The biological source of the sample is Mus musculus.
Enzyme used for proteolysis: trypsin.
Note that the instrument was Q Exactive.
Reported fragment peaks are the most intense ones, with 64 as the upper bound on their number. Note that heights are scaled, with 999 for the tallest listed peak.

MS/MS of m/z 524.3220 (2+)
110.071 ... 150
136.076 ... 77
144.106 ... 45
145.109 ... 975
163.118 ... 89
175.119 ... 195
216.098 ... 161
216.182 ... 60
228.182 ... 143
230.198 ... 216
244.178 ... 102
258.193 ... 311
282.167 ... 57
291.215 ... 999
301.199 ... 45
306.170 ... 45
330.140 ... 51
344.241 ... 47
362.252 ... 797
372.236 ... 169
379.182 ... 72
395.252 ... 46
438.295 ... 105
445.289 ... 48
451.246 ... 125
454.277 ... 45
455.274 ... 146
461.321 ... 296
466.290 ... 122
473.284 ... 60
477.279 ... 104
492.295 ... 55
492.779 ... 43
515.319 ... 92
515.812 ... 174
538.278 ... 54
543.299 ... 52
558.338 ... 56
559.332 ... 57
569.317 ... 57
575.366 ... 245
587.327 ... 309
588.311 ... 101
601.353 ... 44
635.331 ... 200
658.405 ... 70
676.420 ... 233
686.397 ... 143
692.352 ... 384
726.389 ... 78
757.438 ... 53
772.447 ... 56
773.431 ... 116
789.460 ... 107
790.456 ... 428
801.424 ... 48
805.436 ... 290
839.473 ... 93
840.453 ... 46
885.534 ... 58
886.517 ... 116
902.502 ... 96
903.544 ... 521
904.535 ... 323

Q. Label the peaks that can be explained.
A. 291.22 [y1] | 362.25 [y2] | 461.32 [y3] | 575.37 [y4] | 790.46 [y6] | 258.19 [b1] | 372.24 [b2] | 473.28 [b3] | 587.33 [b4] | 686.40 [b5] | 757.44 [b6] | 558.34 [y4-NH3] | 658.41 [y5-H2O] | 772.45 [y6-H2O] | 773.43 [y6-NH3] | 455.27 [b3-H2O] | 569.32 [b4-H2O] | 230.20 [a1] | 344.24 [a2] | 445.29 [a3] | 559.33 [a4] | 515.32 [p-H2O++] | 515.81 [p-NH3++] | 216.10 [internal NT] | 330.14 [internal NTN] | 145.11 [whole tag]

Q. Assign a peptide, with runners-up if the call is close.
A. [iTRAQ4plex]-LNTNVAK[iTRAQ4plex] 99%

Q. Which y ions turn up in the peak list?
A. y1, y2, y3, y4 and y6.

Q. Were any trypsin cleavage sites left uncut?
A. None were missed.

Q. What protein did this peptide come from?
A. Alkaline phosphatase, tissue-nonspecific isozyme (Alpl, P09242), residues 46 to 52; the same sequence is also encoded elsewhere (other genes: 1).

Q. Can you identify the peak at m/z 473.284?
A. The ion observed at m/z 473.284 is b3. It represents the first 3 residues (LNT), charge 1+.